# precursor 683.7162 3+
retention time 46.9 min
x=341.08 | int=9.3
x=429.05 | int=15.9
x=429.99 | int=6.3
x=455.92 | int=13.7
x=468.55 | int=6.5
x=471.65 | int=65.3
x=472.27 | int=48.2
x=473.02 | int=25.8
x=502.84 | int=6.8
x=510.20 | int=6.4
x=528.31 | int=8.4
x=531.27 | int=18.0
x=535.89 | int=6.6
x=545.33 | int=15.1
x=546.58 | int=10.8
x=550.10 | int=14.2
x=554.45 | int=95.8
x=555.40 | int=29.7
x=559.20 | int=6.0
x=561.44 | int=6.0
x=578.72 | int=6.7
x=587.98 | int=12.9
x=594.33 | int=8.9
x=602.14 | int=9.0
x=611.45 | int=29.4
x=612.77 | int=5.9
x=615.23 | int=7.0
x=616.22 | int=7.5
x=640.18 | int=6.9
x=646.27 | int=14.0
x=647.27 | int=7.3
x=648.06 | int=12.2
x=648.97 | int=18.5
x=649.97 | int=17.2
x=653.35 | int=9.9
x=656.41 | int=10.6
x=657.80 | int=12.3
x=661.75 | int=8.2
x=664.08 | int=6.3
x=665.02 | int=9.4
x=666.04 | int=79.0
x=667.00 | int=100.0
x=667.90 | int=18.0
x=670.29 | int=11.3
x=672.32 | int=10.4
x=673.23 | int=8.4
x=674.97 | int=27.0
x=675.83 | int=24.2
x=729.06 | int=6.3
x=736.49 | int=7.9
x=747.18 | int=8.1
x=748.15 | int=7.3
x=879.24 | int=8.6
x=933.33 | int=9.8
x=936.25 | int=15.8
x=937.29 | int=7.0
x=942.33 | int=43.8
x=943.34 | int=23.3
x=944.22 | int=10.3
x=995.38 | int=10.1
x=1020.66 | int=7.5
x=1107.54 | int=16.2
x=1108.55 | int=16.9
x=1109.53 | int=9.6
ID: SLRPLLAAN[Deamidated]GLPPSTPSTQK [long shot]
Ions assigned: 341.08 b6(2+), 471.65 y9(2+), 528.31 y10(2+), 545.33 b11-H2O(2+), 554.45 b11(2+), 736.49 b15-H2O(2+), 942.33 y9, 943.34 y9 isotope, 1107.54 b11

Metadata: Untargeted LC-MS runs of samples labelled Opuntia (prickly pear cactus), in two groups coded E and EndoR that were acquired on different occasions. Protease: trypsin. Precursors were fragmented using CID. Fragment m/z values are accurate only to about 0.5.